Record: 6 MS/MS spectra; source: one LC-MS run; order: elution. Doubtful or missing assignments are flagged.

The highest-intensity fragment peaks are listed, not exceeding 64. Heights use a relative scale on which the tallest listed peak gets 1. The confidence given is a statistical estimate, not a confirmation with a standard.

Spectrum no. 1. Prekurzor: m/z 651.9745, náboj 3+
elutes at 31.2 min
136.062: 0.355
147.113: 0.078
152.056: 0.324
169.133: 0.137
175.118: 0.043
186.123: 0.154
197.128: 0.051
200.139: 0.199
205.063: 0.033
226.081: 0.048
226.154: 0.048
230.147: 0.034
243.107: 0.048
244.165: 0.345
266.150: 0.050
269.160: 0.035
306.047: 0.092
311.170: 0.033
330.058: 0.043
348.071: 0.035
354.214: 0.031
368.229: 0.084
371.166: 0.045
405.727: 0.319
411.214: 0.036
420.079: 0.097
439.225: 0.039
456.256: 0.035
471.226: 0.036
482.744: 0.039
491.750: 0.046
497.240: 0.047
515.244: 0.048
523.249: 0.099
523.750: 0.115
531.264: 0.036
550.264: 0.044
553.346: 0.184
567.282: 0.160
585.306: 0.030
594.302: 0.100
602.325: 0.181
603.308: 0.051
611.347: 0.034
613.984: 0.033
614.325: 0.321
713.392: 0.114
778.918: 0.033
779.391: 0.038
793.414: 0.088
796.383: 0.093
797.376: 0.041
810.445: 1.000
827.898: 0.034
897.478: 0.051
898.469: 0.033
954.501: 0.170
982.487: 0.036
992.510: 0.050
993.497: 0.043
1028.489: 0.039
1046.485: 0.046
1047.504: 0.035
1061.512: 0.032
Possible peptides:
* KGS[Phospho]LKN[Deamidated]GSM[Oxidation]GSPVNQQPK [90%]
Labelled peaks: 147.113 [y1]; 169.133 [int. PV-CO]; 186.123 [b2]; 197.128 [int. PV]; 205.063 [int. M[Oxidation]G]; 226.154 [y2-H2O]; 243.107 [int. NQ]; 244.165 [y2]; 311.170 [int. PVN]; 354.214 [y3-H2O]; 368.229 [b4-H3PO4]; 371.166 [int. NQQ]; 405.727 [y7^2]; 523.750 [b11-H3PO4^2]; 594.302 [b5]; 611.347 [b6-H3PO4]; 614.325 [y5]; 713.392 [y6]; 793.414 [y7-NH3]; 810.445 [y7]; 897.478 [y8]; 954.501 [y9]; 1046.485 [b11-H3PO4]

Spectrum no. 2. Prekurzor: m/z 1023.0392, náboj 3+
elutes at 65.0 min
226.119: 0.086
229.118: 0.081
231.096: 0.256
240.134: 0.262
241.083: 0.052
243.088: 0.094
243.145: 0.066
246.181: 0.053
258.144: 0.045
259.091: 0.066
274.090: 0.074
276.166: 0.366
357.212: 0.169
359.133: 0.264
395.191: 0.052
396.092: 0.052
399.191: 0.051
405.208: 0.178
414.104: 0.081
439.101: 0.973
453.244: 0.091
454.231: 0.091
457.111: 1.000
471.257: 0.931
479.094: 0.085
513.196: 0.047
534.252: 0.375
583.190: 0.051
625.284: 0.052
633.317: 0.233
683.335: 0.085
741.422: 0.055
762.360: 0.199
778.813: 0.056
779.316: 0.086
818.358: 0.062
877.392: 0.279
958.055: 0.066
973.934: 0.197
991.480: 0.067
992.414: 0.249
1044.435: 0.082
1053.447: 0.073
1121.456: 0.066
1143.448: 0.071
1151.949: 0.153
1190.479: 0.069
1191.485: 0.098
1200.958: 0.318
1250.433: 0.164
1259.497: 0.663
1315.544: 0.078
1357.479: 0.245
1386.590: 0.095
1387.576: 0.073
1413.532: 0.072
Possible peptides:
* VEKNPDADS[Phospho]DFDAKS[Phospho]S[Phospho]EDDEVEETR [90%]
Labelled peaks: 229.118 [b2]; 231.096 [int. ET]; 240.134 [int. EK-H2O]; 241.083 [int. EE-H2O]; 243.145 [int. KN]; 258.144 [int. EK]; 259.091 [int. EE]; 276.166 [y2]; 357.212 [b3]; 405.208 [y3]; 453.244 [b4-H2O]; 454.231 [b4-NH3]; 471.257 [b4]; 534.252 [y4]; 633.317 [y5]; 683.335 [b6]; 762.360 [y6]; 778.813 [y13-H3PO4^2]; 779.316 [y13-H3PO4^2 13C]; 877.392 [y7]; 992.414 [y8]; 1053.447 [b10-H3PO4]; 1121.456 [y9]; 1190.479 [y10-H3PO4]; 1191.485 [y10-H3PO4 13C]; 1315.544 [b12-H3PO4]; 1357.479 [y11-H3PO4]; 1386.590 [b13-H3PO4]

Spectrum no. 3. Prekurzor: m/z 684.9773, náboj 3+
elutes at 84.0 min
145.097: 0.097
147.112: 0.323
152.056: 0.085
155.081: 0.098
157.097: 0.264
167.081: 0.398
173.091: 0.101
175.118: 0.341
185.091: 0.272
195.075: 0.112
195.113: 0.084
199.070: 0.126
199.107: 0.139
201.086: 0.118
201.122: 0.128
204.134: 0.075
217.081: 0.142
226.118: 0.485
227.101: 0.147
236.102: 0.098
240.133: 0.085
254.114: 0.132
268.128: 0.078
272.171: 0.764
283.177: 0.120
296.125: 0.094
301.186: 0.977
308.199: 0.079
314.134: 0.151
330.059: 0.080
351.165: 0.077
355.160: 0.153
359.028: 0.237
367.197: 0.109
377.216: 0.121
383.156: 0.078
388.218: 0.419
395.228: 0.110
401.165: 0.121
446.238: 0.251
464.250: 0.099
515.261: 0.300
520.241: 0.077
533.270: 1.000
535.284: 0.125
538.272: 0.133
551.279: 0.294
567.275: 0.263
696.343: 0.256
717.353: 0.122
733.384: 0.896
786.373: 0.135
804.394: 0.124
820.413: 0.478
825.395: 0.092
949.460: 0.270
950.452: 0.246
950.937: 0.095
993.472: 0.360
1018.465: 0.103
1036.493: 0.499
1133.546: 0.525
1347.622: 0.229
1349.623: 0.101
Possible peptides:
* SS[Phospho]PPLSPSSPSESPTFSPGK [45%]
* SSPPLS[Phospho]PSSPSESPTFSPGK [25%]
* S[Phospho]SPPLSPSSPSESPTFSPGK [15%]
* SSPPLSPSS[Phospho]PSESPTFSPGK [10%]
Labelled peaks, taking the likeliest candidate: 147.112 [y1]; 204.134 [y2]; 254.114 [b3-H3PO4]; 283.177 [y3-H2O]; 296.125 [int. PSE-H2O]; 301.186 [y3]; 314.134 [int. PSE]; 351.165 [b4-H3PO4]; 367.197 [y7^2]; 388.218 [y4]; 395.228 [int. PPLS]; 401.165 [int. SPSE]; 464.250 [b5-H3PO4]; 535.284 [y5]; 551.279 [b6-H3PO4]; 567.275 [y11^2]; 733.384 [y7]; 820.413 [y8]; 949.460 [y9]; 1036.493 [y10]; 1133.546 [y11]

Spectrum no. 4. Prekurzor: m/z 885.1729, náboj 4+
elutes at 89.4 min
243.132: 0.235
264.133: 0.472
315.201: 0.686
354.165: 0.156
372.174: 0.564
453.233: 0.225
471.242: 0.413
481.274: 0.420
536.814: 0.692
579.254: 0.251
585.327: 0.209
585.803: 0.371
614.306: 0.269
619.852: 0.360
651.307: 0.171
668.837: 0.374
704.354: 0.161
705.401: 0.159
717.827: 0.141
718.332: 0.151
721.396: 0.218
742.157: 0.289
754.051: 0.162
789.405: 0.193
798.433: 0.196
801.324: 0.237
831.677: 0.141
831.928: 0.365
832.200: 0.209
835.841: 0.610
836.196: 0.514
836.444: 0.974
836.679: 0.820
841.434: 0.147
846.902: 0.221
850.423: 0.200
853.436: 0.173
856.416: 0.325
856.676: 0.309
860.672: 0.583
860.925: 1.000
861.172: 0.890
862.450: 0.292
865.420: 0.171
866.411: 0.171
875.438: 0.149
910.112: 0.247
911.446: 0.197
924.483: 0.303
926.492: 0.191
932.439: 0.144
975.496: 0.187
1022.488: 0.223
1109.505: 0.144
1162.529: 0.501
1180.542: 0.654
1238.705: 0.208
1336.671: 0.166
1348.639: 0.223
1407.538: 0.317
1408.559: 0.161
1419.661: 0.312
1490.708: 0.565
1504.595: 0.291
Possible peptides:
* EIEVLEHGDSAPAAAKEN[Deamidated]AVAPS[Phospho]PVRAPAPS[Phospho]PAK [85%]
Labelled peaks: 243.132 [b2]; 315.201 [y3]; 354.165 [b3-H2O]; 372.174 [b3]; 453.233 [b4-H2O]; 471.242 [b4]; 481.274 [y5-H3PO4]; 536.814 [y11-H3PO4^2]; 579.254 [y5]; 585.803 [y11^2]; 668.837 [y13-H3PO4^2]; 704.354 [y14-H3PO4^2]; 717.827 [y13^2]; 718.332 [y13^2 13C]; 789.405 [y16-H3PO4^2]; 850.423 [b7]; 860.672 [precursor-H3PO4^4]; 860.925 [precursor-H3PO4^4 13C]; 861.172 [precursor-H3PO4^4 13C2]; 865.420 [b17-H2O^2]; 911.446 [y18-H3PO4^2]; 975.496 [y19-H3PO4^2]; 1109.505 [b10]; 1162.529 [b11-H2O]; 1180.542 [b11]; 1336.671 [y13-H3PO4]; 1348.639 [b13]; 1419.661 [b14]; 1490.708 [b15]

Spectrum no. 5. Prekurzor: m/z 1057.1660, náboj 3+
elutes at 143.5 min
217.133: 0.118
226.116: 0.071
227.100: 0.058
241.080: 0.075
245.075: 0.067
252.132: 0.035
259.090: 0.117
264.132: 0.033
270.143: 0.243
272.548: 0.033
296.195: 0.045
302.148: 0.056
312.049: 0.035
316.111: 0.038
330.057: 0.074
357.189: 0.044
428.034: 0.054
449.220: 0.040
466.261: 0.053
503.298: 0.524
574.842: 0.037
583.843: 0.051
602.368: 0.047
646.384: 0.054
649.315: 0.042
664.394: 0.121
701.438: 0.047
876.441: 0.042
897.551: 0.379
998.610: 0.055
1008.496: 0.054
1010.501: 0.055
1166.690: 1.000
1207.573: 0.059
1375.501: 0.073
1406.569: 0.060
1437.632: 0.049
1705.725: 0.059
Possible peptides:
* AQPFGFIDS[Phospho]DTDAEEEGIPATPVVVPMKK with an M+1 precursor [55%]
* AQPFGFIDSDT[Phospho]DAEEEGIPATPVVVPMKK with an M+1 precursor [25%]
Labelled peaks, taking the likeliest candidate: 226.116 [int. QP]; 241.080 [int. EE-H2O]; 252.132 [int. PAT-H2O]; 259.090 [int. EE]; 270.143 [int. PAT]; 296.195 [int. PVV]; 302.148 [int. PFG]; 316.111 [int. DAE]; 449.220 [int. PFGF]; 466.261 [int. PATPV]; 503.298 [y4]; 574.842 [y11-H2O^2]; 583.843 [y11^2]; 602.368 [y5]; 701.438 [y6]; 876.441 [b8]; 897.551 [y8]; 998.610 [y9]; 1166.690 [y11]

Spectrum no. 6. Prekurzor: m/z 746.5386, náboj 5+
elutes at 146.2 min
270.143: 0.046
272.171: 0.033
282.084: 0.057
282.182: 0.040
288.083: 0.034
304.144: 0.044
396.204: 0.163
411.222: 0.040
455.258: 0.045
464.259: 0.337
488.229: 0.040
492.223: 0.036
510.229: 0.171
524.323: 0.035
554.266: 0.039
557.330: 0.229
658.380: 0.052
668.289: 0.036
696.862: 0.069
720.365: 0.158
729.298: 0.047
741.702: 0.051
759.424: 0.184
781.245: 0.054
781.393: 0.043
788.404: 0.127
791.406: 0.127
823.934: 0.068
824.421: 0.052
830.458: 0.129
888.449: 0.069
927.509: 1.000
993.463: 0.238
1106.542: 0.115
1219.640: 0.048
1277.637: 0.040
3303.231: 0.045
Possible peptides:
* GHDLSPLASDILTNTS[Phospho]GSM[Oxidation]DEGDDYLPATTPALEK with an M+1 precursor [30%]
* GHDLSPLASDILTNTSGS[Phospho]M[Oxidation]DEGDDYLPATTPALEK with an M+1 precursor [25%]
* GHDLSPLASDILTNT[Phospho]SGSM[Oxidation]DEGDDYLPATTPALEK with an M+1 precursor [15%]
* GHDLSPLASDILT[Phospho]NTSGSM[Oxidation]DEGDDYLPATTPALEK with an M+1 precursor [10%]
Labelled peaks, taking the likeliest candidate: 270.143 [int. PAT]; 282.182 [int. PLA]; 288.083 [int. GDD]; 304.144 [b6^2]; 396.204 [b8^2]; 411.222 [int. PALE]; 455.258 [y9-H2O^2]; 464.259 [y9^2]; 488.229 [b10-H2O^2]; 492.223 [b5-H2O]; 510.229 [b5]; 557.330 [y5]; 658.380 [y6]; 720.365 [b7]; 759.424 [y7]; 791.406 [b8]; 830.458 [y8]; 927.509 [y9]; 993.463 [b10]; 1106.542 [b11]; 1219.640 [b12]

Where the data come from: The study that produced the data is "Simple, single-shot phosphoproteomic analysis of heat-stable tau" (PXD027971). Organisms in this study: Macaca mulatta and Rattus norvegicus. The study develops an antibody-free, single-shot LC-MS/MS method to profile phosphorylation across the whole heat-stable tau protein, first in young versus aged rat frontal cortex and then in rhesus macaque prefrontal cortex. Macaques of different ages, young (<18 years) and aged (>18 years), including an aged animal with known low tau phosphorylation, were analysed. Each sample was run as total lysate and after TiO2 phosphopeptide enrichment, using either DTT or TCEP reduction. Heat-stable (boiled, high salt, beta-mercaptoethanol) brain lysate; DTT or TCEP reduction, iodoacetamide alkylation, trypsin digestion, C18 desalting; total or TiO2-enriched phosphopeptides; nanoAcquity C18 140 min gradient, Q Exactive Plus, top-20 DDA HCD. The sample: material: dorsolateral prefrontal cortex; time: 7 years of age; age group: young; extract: heat-stable fraction, TiO2 phosphopeptide enrichment. The sample was digested using trypsin.